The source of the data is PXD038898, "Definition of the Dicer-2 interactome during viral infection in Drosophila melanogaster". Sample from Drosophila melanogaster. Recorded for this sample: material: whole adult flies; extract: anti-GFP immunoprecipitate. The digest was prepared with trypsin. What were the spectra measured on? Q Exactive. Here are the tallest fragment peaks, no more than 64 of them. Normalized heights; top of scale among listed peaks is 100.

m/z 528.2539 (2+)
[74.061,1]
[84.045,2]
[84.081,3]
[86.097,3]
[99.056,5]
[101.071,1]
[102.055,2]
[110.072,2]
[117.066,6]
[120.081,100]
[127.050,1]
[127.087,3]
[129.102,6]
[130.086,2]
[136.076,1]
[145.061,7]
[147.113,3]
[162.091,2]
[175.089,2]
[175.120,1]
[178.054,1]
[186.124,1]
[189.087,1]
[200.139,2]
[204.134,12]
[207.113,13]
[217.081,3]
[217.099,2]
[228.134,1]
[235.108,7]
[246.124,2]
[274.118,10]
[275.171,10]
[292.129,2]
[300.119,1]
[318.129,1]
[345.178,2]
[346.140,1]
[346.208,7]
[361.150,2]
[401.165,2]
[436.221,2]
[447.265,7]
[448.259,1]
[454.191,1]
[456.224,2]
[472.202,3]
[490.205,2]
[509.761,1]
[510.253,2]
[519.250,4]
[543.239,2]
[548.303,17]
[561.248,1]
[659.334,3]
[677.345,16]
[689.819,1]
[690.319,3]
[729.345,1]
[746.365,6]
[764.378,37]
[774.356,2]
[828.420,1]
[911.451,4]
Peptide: GSFSETTAAGK
How sure: very strong, 99%
Chemical formula: C44H70N12O18
Explained intensity: 83%
Cleavages seen: 8 of 10
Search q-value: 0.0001
Neutral mass: 1054.493 Da
Order not fixed by the main ion series: G1-S2
Identified fragments: 74.061 (imm T), 84.045 (imm E-H2O), 84.081 (imm K-NH3), 102.055 (imm E), 117.066 (a2), 120.081 (imm F), 127.050 (b2-H2O), 129.102 (y1-H2O), 130.086 (y1-NH3), 145.061 (b2), 147.113 (y1), 186.124 (y2-H2O), 189.087 (internal SE-CO), 204.134 (y2), 207.113 (internal SF-CO), 217.081 (internal SE), 217.099 (internal SF-H2O), 235.108 (internal SF), 274.118 (b3-H2O), 275.171 (y3), 292.129 (b3), 300.119 (internal SET-H2O), 318.129 (internal SET), 345.178 (internal TTAA), 346.208 (y4), 361.150 (b4-H2O), 456.224 (y9^2), 519.250 (precursor-H2O^2), 548.303 (y6), 659.334 (y7-H2O), 677.345 (y7), 746.365 (y8-H2O), 764.378 (y8), 911.451 (y9)